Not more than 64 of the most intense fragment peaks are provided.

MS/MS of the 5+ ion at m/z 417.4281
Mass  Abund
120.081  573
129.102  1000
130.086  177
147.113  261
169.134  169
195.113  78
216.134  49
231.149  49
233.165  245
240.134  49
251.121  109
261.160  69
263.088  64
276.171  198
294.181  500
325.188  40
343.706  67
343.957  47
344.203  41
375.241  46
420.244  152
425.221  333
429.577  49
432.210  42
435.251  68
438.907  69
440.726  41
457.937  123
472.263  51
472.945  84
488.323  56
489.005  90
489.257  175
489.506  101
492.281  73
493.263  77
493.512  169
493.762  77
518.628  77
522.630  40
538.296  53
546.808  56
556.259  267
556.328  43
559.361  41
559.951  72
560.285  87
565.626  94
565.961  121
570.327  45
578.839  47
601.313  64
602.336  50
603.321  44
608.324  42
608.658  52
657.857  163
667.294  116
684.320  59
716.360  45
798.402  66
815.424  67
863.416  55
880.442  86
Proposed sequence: LFKVSKNEEKPVQMMFK
Conf.: 0.99
Other possibilities: none
Modifications: none; Intensity explained: 64%; Bonds covered: 10 of 16; Precursor neutral mass: 2082.104 Da; Order not shown by the fragments: L1-F2, S5-E9, P11-V12
Annotation:
120.081,Imm-F
129.102,y1-H2O
130.086,y1-NH3
147.113,y1
216.134,int SK
233.165,a2
261.160,b2
263.088,int MM
276.171,y2-H2O
294.181,y2
325.188,int PVQ
375.241,int FKV
425.221,y3
432.210,y7-NH3²⁺
440.726,y7²⁺
488.323,b4
538.296,b9²⁺
556.259,y4
560.285,y9-H2O²⁺
565.626,y14³⁺
565.961,y14³⁺ iso1
602.336,b10²⁺
608.324,y15³⁺
608.658,y15³⁺ iso1
667.294,y5-NH3
684.320,y5
798.402,y13²⁺
863.416,y7-NH3
880.442,y7

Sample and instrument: This sample is of Homo sapiens origin. The protein sample was treated with trypsin for digestion. The spectra were recorded with HCD fragmentation.